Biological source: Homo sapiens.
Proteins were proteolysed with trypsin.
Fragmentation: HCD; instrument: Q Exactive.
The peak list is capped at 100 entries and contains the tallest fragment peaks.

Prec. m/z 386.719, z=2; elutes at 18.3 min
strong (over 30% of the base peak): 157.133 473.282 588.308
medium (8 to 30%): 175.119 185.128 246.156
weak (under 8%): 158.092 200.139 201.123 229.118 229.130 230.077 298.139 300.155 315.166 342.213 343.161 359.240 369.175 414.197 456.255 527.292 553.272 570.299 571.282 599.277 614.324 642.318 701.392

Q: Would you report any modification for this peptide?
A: No, none to report.

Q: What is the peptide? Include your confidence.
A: ALDNLAR
Assignment confidence: 99%
Other contenders: nothing close

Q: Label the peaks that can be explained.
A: 157.13 [a2], 158.09 [y1-NH3], 175.12 [y1], 185.13 [b2], 201.12 [internal LD-CO], 229.12 [internal LD], 229.13 [y2-NH3], 230.08 [internal DN], 246.16 [y2], 300.16 [b3], 342.21 [y3-NH3], 343.16 [internal LDN], 359.24 [y3], 414.20 [b4], 456.26 [y4-NH3], 473.28 [y4], 570.30 [y5-H2O], 571.28 [y5-NH3], 588.31 [y5], 701.39 [y6]